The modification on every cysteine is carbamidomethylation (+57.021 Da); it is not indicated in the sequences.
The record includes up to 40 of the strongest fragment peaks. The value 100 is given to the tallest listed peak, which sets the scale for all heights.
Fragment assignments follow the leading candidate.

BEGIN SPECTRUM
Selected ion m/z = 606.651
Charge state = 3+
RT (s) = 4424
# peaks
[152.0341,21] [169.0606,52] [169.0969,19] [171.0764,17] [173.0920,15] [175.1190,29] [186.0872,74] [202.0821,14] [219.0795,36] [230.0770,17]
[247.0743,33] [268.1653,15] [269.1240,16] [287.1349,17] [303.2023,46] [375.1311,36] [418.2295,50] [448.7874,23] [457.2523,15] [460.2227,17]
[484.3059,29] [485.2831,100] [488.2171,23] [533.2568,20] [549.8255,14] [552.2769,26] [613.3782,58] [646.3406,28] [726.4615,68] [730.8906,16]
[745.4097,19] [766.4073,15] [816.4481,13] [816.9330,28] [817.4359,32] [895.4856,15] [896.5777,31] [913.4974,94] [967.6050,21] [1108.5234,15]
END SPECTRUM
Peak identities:
303.2023 y3 +GVK
418.2295 y4 +N[Deamidated]
533.2568 y5 +D
646.3406 y6 +L
745.4097 y7 +V
816.4481 y8 +A
913.4974 y9 +P
457.2523 y9²⁺
730.8906 y14²⁺
766.4073 y15²⁺ +A
816.9330 y16²⁺ +T
186.0872 b2 +GQ
287.1349 b3 +T
895.4856 y9-H2O
169.0606 b2-NH3
269.1240 b3-H2O
169.0969 int. PA
173.0920 int. TA
202.0821 int. NS
268.1653 int. PAV
817.4359 y16²⁺ iso1
Candidate peptides: {"GQTAANSFKPAVLDN[Deamidated]GVK": "99%"}
Mods: deamidation on N15; Formula: C79H128N22O27; Monoisotopic mass: 1816.9319 Da; Share of listed intensity explained: 50%; Bond coverage: 10 of 17; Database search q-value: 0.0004; From protein: Elongation factor P (efp, Q5LU15); Location: 144-161; Taxon: Ruegeria pomeroyi; Neutral mass: 1816.931 Da

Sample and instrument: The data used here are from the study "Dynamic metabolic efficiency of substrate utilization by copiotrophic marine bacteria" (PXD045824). The study's record names Alteromonas macleodii and Ruegeria pomeroyi DSS-3. Experimental condition: strain: DSS-3; material: cells; medium: acetate. Protein cleavage by trypsin. The instrument in this experiment was Orbitrap Fusion.